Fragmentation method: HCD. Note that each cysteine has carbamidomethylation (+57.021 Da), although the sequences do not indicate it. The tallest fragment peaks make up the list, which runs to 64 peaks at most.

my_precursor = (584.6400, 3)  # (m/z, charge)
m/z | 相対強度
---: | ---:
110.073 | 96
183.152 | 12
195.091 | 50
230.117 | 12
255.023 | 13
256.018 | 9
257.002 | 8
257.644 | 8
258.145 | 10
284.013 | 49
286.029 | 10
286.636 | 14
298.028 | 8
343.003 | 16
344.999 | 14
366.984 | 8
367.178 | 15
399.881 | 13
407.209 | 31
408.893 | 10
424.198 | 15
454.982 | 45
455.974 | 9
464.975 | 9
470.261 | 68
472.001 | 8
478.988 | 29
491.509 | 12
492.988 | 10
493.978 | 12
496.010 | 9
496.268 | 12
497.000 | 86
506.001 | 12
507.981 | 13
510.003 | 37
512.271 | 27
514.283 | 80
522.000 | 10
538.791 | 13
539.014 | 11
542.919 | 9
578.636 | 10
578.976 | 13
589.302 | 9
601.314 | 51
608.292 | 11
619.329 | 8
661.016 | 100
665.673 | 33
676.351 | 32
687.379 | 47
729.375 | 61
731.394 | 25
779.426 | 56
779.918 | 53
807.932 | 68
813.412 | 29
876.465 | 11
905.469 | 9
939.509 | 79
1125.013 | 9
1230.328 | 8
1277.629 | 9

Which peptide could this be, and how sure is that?
HGPSPTVHPIQSPQNR, probability 99%

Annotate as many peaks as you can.
110.073 = immonium H, 195.091 = b2, 257.644 = y4++, 407.209 = b8++, 470.261 = y8++, 496.268 = y4-H2O, 514.283 = y4, 538.791 = y9++, 578.636 = precursor-H2O+++, 601.314 = y5, 619.329 = PSPTVH internal, 676.351 = b7, 687.379 = y12++, 729.375 = y6, 779.426 = y14++, 807.932 = y15++, 813.412 = b8, 876.465 = precursor++, 939.509 = y8